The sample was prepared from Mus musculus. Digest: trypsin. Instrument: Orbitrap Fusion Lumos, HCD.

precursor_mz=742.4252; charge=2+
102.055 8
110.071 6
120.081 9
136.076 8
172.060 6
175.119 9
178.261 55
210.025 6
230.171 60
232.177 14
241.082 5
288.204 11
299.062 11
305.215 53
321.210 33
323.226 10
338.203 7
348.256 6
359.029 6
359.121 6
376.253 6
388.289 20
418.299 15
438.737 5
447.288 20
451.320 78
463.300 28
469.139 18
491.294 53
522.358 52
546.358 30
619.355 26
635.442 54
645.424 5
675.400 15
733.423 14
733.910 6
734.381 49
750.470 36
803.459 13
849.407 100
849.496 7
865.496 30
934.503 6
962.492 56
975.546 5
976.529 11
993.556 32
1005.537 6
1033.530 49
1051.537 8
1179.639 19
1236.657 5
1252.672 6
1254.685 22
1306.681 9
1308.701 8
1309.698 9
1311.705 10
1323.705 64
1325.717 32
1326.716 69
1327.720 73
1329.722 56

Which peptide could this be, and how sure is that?
[TMTpro]-WQDDLAK[TMTpro]
Match probability: 99%

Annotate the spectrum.
cleaved tag = 305.215; internal-QDD = 359.121; y1 = 451.320; a1 = 463.300; b1 = 491.294; y2 = 522.358; b2 = 619.355; y3 = 635.442; p-H2O^2 = 733.423; p-NH3^2 = 733.910; b3 = 734.381; y4 = 750.470; b4 = 849.407; y5 = 865.496; a5 = 934.503; b5 = 962.492; y6-H2O = 975.546; y6-NH3 = 976.529; y6 = 993.556; a6 = 1005.537; b6 = 1033.530

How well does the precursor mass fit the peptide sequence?
From the calculated m/z, 742.4237, an error of +2.1 ppm follows.

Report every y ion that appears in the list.
y1, y2, y3, y4, y5 and y6.